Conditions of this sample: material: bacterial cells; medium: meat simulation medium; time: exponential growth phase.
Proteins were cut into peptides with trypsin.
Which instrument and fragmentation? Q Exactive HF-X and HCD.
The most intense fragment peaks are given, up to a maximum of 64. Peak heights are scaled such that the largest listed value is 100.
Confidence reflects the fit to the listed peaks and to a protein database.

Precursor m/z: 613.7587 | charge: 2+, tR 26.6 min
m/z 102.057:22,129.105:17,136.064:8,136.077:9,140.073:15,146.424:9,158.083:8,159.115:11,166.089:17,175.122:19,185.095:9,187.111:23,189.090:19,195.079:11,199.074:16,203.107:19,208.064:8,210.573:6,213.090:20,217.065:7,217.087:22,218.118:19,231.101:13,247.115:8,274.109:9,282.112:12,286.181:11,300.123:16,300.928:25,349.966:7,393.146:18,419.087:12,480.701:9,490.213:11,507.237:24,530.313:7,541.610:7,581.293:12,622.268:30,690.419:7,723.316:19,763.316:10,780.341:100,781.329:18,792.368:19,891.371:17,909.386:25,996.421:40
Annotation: y1 (175.12); y3 (507.24); y4 (622.27); y5 (723.32); y6 (780.34); y7 (909.39); y8 (996.42); b2 (231.10); y3-NH3 (490.21); y6-NH3 (763.32); y7-H2O (891.37); b2-H2O (213.09); b3-H2O (300.12); a1 (102.06); a2 (203.11); int TS (189.09); int SE-H2O (199.07); int SE (217.09); int SEG (274.11)
Best candidate: ETSEGTDW[Dioxidation]NR
Reliability: good, 90%
Modified residues: dioxidation on W8
Theoretical neutral mass: 1225.4847 Da
Intensity explained: 56%
Bonds covered: 7 of 9
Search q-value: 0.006
Precursor neutral mass: 1225.503 Da